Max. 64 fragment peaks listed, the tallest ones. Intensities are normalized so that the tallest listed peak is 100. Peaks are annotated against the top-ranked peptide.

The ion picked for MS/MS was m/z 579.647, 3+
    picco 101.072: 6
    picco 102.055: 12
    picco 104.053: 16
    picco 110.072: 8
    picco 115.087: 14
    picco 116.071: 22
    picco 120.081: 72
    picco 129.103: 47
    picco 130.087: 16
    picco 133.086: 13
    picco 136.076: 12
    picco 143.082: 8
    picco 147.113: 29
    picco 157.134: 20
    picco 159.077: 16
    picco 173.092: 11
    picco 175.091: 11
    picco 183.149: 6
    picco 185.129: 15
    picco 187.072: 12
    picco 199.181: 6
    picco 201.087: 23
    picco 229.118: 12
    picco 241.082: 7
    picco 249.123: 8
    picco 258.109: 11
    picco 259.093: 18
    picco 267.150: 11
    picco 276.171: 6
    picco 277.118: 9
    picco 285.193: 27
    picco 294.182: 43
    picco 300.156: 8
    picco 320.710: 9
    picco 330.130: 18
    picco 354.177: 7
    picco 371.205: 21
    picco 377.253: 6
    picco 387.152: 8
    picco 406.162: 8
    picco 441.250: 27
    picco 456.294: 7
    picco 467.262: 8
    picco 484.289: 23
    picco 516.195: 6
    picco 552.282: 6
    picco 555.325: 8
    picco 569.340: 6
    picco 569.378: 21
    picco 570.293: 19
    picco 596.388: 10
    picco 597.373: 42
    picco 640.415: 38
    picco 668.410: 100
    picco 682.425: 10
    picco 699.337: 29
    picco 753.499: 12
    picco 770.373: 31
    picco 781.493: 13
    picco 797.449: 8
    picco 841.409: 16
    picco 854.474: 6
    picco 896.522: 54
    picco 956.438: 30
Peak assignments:
ion	m/z
y1 +K	147.11
y2 +F	294.18
y3 +F	441.25
y4 +E	570.29
y5 +E	699.34
y6 +A	770.37
y7 +A	841.41
y8 +D	956.44
b3 +VDR	371.21
b4 +L	484.29
b5 +I	597.37
b6 +A	668.41
b7 +L	781.49
b8 +D	896.52
y1-H2O	129.10
y1-NH3	130.09
y2-H2O	276.17
y4-H2O	552.28
b3-NH3	354.18
b4-NH3	467.26
a4	456.29
a5	569.38
a6	640.42
a7	753.50
internal AA-CO	115.09
internal AA	143.08
internal IA-CO	157.13
internal DA-CO	159.08
internal AE-CO	173.09
internal IA	185.13
internal DA	187.07
internal AE	201.09
internal LD	229.12
internal EE-H2O	241.08
internal EF-CO	249.12
internal DAA	258.11
internal EE	259.09
internal EF	277.12
internal ALD	300.16
internal AEE	330.13
internal DAAE	387.15
internal EEF	406.16
imm. E	102.06
imm. F	120.08
Putative IDs:
1) VDRLIALDAAEEFFK	0.99
Modifications: none
Cleavages seen: 12 of 14
From protein: Melanoregulin (MREG, Q8N565)
Location: 170-184
Taxon: Homo sapiens

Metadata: The sample was taken from Homo sapiens. Conditions of this sample: strain: EBV-transformed B-lymphoblastoid cell line; material: cells; medium: RPMI with 10% fetal calf serum; extract: HLA-DQ bound peptides, anti-DQ affinity purification and acid elution; method: nano-LC C18, Q Exactive data-dependent acquisition, positive mode. Ion dissociation was performed by HCD.